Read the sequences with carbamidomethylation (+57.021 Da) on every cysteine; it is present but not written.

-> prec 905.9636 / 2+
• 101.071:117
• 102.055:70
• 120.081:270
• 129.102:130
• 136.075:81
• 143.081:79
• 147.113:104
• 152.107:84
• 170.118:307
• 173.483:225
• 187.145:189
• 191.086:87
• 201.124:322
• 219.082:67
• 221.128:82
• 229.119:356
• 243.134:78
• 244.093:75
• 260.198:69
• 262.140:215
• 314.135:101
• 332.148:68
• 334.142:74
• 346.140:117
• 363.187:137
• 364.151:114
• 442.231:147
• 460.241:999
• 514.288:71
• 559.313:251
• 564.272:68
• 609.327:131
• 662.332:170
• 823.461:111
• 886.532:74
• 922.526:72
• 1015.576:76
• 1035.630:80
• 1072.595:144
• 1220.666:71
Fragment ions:
- y1 +K, 147.113
- y2 +D, 262.140
- y3 +T, 363.187
- y4 +P, 460.241
- y5 +V, 559.313
- y7 +LK[hydroxyisobutyryl], 886.532
- y8 +E, 1015.576
- y9 +G, 1072.595
- b2 +VE, 229.119
- y1-H2O, 129.102
- y4-H2O, 442.231
- a2, 201.124
- internal EL, 243.134
- internal PTD, 314.135
- internal FGE, 334.142
- internal FDT-H2O, 346.140
- internal FDT, 364.151
- internal GELK[hydroxyisobutyryl], 514.288
- imm. E, 102.055
- imm. F, 120.081
Top hit: VEFDTFGELK[hydroxyisobutyryl]VPTDK (90%)
Molecular formula: C83H127N17O28
Monoisotopic mass: 1809.9036 Da
Explained intensity: 63%

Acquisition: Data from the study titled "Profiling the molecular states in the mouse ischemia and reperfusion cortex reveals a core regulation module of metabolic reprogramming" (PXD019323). Origin (species): Mus musculus. Enzyme used for proteolysis: trypsin. Acquisition: HCD on Q Exactive Plus.